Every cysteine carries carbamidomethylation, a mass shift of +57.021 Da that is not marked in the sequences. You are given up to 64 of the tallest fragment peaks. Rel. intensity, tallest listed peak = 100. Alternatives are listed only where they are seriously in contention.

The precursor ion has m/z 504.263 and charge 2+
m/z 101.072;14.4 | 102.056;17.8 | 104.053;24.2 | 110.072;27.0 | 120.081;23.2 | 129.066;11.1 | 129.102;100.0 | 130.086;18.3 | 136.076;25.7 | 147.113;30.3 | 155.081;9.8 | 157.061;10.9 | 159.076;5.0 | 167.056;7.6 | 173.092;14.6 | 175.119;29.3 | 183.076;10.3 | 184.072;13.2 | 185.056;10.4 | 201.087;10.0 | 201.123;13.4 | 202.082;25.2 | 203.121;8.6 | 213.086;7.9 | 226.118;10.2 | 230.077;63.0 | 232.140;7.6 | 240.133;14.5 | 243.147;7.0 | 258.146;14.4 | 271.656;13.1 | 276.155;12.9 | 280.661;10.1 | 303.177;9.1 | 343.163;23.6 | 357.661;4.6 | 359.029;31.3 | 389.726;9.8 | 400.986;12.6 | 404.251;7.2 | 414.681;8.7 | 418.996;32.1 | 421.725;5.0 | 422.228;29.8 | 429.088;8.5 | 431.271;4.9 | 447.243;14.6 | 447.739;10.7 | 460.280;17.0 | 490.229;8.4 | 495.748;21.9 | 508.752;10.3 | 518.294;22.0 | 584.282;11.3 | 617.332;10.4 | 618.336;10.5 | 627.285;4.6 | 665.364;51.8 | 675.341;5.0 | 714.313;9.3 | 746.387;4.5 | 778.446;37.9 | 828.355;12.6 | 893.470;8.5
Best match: NDLFNKEK
Assignment confidence: 0.99
Modifications: none
Monoisotopic mass: 1006.5084 Da
Organism: Homo sapiens
Stretches of unproven order: none
Annotation:
mz,ion
102.056,E immonium
120.081,F immonium
129.102,y1-18
130.086,y1-17
147.113,y1
202.082,a2
230.077,b2
258.146,y2-18
276.155,y2
343.163,b3
389.726,y6^2
404.251,y3
447.243,y7^2
490.229,b4
495.748,parent-17^2
518.294,y4
665.364,y5
778.446,y6
893.470,y7

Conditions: The sample derives from Homo sapiens. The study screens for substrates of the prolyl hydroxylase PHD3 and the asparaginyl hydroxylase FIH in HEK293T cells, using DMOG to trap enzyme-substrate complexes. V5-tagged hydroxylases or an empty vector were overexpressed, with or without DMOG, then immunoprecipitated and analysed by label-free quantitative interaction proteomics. The sample: strain: HEK293T; medium: DMEM with 10% fetal calf serum and 2 mM glutamine; method: Q Exactive, HCD, label-free. Digestion of the proteins employed trypsin. Method used for fragmentation: HCD.